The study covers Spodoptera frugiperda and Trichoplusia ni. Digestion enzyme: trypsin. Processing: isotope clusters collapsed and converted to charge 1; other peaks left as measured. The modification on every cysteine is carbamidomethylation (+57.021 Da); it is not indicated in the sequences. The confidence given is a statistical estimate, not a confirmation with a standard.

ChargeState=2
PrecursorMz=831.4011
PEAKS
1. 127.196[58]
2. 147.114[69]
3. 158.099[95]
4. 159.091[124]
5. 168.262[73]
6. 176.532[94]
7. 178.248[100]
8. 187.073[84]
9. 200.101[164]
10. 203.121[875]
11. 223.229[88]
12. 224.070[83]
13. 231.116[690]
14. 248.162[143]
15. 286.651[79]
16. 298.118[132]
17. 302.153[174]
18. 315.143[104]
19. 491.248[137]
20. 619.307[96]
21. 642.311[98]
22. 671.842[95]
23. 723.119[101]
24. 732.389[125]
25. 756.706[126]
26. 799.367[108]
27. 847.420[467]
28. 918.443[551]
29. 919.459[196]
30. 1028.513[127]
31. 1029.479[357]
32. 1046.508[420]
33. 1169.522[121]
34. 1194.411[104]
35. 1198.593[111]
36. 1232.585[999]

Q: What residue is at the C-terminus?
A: K, that is, lysine.

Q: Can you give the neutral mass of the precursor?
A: That works out to 1660.788 Da: (m/z − 1.00728) × 2.

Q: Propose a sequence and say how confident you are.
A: MVAQWQADLQNETK
Confidence in the match: 99%

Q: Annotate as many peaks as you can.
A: y10 at 1232.585, a2 at 203.121, b2 at 231.116, y8 at 918.443, y7 at 847.420, y9 at 1046.508, y9-NH3 at 1029.479, b3 at 302.153, int(AQ) at 200.101, y2 at 248.162, y4 at 491.248, y9-H2O at 1028.513, y6 at 732.389, immonium W at 159.091, int(QW) at 315.143, y5 at 619.307, int(AD) at 187.073, y1 at 147.114

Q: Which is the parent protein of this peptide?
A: Nucleolar complex protein 2 homolog (LOC113493303, A0A7E5VFF9, Trichoplusia ni), residues 116 to 129.

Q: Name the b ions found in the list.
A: b2 and b3.

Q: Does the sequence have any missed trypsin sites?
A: None present.